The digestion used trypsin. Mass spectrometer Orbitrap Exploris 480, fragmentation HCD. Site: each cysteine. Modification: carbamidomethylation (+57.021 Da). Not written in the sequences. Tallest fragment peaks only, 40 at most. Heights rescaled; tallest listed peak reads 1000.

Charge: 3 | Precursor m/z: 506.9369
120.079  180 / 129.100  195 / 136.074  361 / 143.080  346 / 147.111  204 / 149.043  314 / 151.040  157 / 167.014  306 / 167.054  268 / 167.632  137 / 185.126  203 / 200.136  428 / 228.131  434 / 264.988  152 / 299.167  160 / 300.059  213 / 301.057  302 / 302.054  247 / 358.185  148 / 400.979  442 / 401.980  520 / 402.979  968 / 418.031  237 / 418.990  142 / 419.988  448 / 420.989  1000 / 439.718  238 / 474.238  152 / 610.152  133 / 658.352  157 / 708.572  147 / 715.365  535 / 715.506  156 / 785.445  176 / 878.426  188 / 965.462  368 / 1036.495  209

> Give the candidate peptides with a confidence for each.
AALNLASYGSSHSLK [firm, 99%]

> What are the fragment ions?
y1 = 147.111, y6 = 658.352, y7 = 715.365, y7(2+) = 358.185, y8 = 878.426, y8(2+) = 439.718, y9 = 965.462, y10 = 1036.495, b2 = 143.080, y1-H2O = 129.100, internal ALN = 299.167, immonium Y = 136.074

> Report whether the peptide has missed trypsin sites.
None.

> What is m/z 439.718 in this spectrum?
The peak at m/z 439.718 is the ion y8(2+), which here means the last 8 residues (YGSSHSLK), charge 2+.